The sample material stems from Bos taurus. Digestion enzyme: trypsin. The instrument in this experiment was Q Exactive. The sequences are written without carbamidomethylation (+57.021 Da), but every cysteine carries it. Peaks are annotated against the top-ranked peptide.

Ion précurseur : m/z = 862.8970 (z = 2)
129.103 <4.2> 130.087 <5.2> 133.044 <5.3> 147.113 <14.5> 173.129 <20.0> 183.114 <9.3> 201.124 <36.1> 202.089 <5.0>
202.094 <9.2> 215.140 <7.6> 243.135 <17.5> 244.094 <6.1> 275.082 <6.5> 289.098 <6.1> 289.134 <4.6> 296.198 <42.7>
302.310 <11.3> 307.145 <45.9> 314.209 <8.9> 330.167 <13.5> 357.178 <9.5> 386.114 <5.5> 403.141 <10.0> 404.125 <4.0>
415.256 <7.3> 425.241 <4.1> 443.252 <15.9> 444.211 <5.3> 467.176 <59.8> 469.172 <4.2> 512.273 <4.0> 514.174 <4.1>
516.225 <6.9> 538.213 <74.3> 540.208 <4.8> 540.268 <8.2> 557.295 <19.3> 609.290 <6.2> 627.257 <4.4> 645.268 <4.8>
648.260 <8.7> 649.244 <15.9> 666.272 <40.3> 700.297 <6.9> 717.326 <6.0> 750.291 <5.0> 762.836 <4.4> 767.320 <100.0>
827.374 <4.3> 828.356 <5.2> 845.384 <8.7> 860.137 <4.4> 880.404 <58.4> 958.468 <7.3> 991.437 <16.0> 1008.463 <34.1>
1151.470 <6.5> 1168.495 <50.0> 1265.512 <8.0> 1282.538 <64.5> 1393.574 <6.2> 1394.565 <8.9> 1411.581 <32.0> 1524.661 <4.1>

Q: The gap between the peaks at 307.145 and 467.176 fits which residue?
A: The spacing comes out at 160.031. That corresponds to cysteine (C) with carbamidomethylation, residue mass 160.031.

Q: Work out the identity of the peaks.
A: 129.103 [y1-H2O], 130.087 [y1-NH3], 133.044 [imm(C(cam))], 147.113 [y1], 173.129 [a2], 183.114 [b2-H2O], 201.124 [b2], 215.140 [internal LT], 243.135 [internal LE], 244.094 [internal EN], 275.082 [internal NC], 289.098 [internal CQ], 289.134 [y2-H2O], 296.198 [b3-H2O], 307.145 [y2], 314.209 [b3], 330.167 [internal SLE], 357.178 [internal LEN], 386.114 [internal ENC-H2O], 403.141 [internal NCQ], 404.125 [internal ENC], 415.256 [a4], 425.241 [b4-H2O], 443.252 [b4], 444.211 [internal SLEN], 467.176 [y3], 516.225 [internal NCQL], 538.213 [y4], 540.268 [b5-NH3], 557.295 [b5], 649.244 [y5-NH3], 666.272 [y5], 700.297 [b6-NH3], 717.326 [b6], 750.291 [y6-NH3], 762.836 [y12++], 767.320 [y6], 827.374 [b7-H2O], 828.356 [b7-NH3], 845.384 [b7], 880.404 [y7], 958.468 [b8], 991.437 [y8-NH3], 1008.463 [y8], 1151.470 [y9-NH3], 1168.495 [y9], 1265.512 [y10-NH3], 1282.538 [y10], 1393.574 [y11-H2O], 1394.565 [y11-NH3], 1411.581 [y11], 1524.661 [y12]

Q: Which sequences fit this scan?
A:
- LSLENCQLTQACCK (prob. 99%)

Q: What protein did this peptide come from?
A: NACHT domain-containing protein (LOC100301263, G3N2C1), residues 723 to 736 (shared; other genes: 1).